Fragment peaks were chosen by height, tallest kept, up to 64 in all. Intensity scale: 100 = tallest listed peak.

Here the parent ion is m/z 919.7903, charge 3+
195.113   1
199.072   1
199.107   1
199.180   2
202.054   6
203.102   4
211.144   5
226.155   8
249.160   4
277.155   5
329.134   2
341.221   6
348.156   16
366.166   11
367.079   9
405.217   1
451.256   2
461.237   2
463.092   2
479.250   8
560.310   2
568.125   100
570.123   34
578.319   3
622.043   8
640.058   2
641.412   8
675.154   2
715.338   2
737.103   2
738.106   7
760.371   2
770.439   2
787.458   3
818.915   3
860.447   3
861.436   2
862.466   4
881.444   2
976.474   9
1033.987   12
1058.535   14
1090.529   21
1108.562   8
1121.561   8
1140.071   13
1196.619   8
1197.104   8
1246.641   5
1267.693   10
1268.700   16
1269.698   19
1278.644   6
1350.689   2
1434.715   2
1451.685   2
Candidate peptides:
1. TTYLVLDEADRMLDM[+15.9949]GFEPQIRK	high, 85%
2. TTYLVLDEADRM[+15.9949]LDMGFEPQIRK	very low, 5%
Localization is not certain.
Mods: oxidation on M15 | Chemical formula: C120H193N31O39S2 | Theoretical neutral mass: 2756.3513 Da | Intensity explained: 30% | Bond coverage: 8 of 22 | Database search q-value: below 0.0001 | From protein: Probable ATP-dependent RNA helicase DDX5 (Ddx5, Q61656) | Location: 242-264 | Measured neutral mass: 2756.349 Da | Order not shown by the fragments: E8-D10, R11-E18, P19-K23
Assigned peaks under the best match:
y18++ 1090.529
b3-H2O 348.156
y18-CH4SO++ 1058.535
y19++ 1140.071
y17++ 1033.987
b3 366.166
y16++ 976.474
b4 479.250
y20++ 1196.619
y5 641.412
b2 203.102
y13++ 818.915
b5 578.319
b4-H2O 461.237
b5-H2O 560.310
a4 451.256

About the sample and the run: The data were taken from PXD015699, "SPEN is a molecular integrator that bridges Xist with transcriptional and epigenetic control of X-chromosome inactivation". Organism(s): Mus musculus. The sample: material: nuclear extract; extract: GFP-trap immunoprecipitate. Proteolytic enzyme: trypsin. MS/MS on Q Exactive HF-X, fragmentation by HCD.